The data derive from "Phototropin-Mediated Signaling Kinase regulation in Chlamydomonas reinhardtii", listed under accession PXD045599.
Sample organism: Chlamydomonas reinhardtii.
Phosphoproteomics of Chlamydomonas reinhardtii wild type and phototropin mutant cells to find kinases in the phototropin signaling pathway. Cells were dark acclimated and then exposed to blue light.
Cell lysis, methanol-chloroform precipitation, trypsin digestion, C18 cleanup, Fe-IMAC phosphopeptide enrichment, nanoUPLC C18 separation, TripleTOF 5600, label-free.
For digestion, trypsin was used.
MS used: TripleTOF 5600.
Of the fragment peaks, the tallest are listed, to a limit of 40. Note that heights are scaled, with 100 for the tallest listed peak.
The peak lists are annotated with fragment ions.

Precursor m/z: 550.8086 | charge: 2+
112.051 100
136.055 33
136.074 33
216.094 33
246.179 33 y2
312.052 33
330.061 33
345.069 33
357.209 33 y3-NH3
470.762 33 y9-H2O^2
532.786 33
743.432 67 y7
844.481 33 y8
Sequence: AANTGLQAQVK
Est. probability: 0.90
Modifications: none
Intensity explained: 37%
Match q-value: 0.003
Protein match: Uncharacterized protein (CHLRE_06g278255v5, A0A2K3DPC8)
Neutral mass: 1099.603 Da
Residues whose order the peaks leave open: A1-N3, G5-Q9, V10-K11